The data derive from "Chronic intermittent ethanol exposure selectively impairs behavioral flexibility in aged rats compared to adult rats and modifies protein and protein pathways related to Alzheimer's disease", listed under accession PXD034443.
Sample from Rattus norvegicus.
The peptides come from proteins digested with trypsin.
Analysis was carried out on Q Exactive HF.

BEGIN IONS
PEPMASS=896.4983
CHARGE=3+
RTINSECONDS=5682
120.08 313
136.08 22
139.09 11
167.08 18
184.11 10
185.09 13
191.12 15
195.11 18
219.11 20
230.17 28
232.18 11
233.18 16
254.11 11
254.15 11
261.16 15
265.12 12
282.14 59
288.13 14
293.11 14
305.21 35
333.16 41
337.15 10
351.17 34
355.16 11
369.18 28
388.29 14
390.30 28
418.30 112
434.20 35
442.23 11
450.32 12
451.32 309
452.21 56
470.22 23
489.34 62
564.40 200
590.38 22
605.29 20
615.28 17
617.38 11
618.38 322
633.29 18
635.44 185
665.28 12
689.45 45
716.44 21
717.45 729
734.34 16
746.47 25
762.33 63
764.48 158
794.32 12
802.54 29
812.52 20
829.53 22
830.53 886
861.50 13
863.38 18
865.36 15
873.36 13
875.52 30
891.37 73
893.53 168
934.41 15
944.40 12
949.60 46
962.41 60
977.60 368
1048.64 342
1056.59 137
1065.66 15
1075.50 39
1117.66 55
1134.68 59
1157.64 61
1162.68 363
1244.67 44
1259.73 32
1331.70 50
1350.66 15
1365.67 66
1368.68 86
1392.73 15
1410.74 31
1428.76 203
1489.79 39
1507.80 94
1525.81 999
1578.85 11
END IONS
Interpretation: (+304.21)-IAEVLFANPPSSTYEEALK(+304.21)
Conf.: 99%
Lower-ranked matches: -
Intensity explained: 87%
Backbone bonds with an ion: 18 of 18
Protein match: Regulator of microtubule dynamics protein 1 (Rmdn1, Q4G069)
Protein positions: 228-246
Taxon: Rattus norvegicus
Neutral mass: 2686.473 Da
Stretches of unproven order: none
Fragment annotation:
y11 1525.81
b5 830.53
b4 717.45
b6 977.60
b8 1162.68
b7 1048.64
b3 618.38
imm. F 120.08
y1 451.32
y10 1428.76
y2 564.40
y3 635.44
y5 893.53
y4 764.48
y6 1056.59
b1 418.30
y11-H2O 1507.80
b2 489.34
y7 1157.64
int(PPS) 282.14
a8 1134.68
y9 1331.70
a6 949.60
a4 689.45
y8 1244.67
int(FAN) 333.16
whole tag 305.21
b9 1259.73
y10-H2O 1410.74
y5-H2O 875.52
a5 802.54
int(PPSS) 369.18
a1 390.30
y4-H2O 746.47
int(PPSST) 470.22
a3 590.38
imm. Y 136.08
int(FA) 219.11
b5-H2O 812.52
int(PPSSTY) 633.29
int(PP) 195.11
int(PS-H2O) 167.08
int(LF) 261.16
int(FA-CO) 191.12
int(YE) 293.11
int(PS) 185.09
int(TY) 265.12
int(PSSTYE) 665.28